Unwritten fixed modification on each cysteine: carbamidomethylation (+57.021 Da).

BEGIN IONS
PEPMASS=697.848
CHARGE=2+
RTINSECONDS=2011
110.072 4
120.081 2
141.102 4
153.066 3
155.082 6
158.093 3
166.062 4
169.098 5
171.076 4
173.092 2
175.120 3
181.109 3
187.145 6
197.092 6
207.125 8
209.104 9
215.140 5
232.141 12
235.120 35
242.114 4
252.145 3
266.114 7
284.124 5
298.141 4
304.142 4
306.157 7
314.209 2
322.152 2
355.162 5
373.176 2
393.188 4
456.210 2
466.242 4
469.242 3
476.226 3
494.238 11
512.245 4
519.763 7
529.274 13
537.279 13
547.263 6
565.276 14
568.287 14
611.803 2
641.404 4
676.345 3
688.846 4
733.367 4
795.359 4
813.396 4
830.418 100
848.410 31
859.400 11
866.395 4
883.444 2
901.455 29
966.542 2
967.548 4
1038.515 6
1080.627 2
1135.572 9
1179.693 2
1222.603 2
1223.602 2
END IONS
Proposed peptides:
- ATSPHAPGFPAEGR	firm, 99%
Formula: C61H91N19O19; Calculated mass: 1393.6739 Da; Matched intensity: 83%; Bond coverage: 10 of 13; Species: Homo sapiens; Residues the ladder does not order: A1-T2, P10-E12
Fragment ions: 110.07 = imm(H) | 120.08 = imm(F) | 141.10 = internal-AP-CO | 155.08 = b2-H2O | 158.09 = y1-NH3 | 169.10 = internal-AP | 173.09 = b2 | 175.12 = y1 | 181.11 = internal-HA-CO | 207.13 = internal-PH-CO | 209.10 = internal-HA | 232.14 = y2 | 235.12 = internal-PH | 242.11 = b3-H2O | 298.14 = internal-PAE | 304.14 = internal-SPH-H2O | 306.16 = internal-PHA | 322.15 = internal-SPH | 355.16 = internal-PAEG | 393.19 = internal-SPHA | 466.24 = a5 | 476.23 = b5-H2O | 494.24 = b5 | 512.25 = y5-NH3 | 519.76 = y10 2+ | 529.27 = y5 | 537.28 = a6 | 547.26 = b6-H2O | 565.28 = b6 | 568.29 = y11 2+ | 611.80 = y12 2+ | 676.35 = y6 | 688.85 = p-H2O 2+ | 733.37 = y7 | 813.40 = y8-NH3 | 830.42 = y8 | 848.41 = b9-H2O | 883.44 = y9-H2O | 901.46 = y9 | 1038.52 = y10 | 1135.57 = y11 | 1222.60 = y12 | 1223.60 = y12 iso1

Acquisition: Species of origin: Homo sapiens. Precursor fragmentation: HCD.